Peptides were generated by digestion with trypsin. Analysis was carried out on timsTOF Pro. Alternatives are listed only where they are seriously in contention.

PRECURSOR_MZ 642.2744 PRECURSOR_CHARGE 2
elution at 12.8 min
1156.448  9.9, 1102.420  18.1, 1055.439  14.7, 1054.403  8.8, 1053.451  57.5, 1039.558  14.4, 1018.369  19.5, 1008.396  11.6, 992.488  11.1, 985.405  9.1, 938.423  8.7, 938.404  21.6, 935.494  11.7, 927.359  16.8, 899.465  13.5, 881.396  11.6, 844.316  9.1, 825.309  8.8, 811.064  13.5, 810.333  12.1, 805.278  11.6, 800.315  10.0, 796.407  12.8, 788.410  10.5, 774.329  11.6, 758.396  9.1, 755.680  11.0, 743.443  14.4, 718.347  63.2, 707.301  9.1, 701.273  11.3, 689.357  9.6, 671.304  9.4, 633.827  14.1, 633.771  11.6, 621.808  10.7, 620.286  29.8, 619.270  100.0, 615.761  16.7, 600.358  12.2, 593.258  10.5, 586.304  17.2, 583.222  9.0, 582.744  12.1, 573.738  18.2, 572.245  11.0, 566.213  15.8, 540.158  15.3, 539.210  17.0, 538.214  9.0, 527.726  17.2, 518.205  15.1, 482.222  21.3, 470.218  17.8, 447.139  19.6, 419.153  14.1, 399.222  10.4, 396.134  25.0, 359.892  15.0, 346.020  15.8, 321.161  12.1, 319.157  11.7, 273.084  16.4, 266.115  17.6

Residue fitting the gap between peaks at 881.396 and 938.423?
The spacing comes out at 57.027. That corresponds to glycine (G), residue mass 57.021.

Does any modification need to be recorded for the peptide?
The answer is no.

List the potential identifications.
TEDGYVHYGDK (confidence 99%)

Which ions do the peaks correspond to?
319.157: y3
482.222: y4
566.213: b5
582.744: y10-H2O 2+
619.270: y5
633.771: precursor-NH3 2+
718.347: y6
881.396: y7
938.423: y8
1053.451: y9

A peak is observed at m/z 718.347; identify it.
mz=718.347; ion=y6; description=the last 6 residues (VHYGDK), charge 1+

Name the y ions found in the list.
y3, y4, y5, y6, y7, y8 and y9.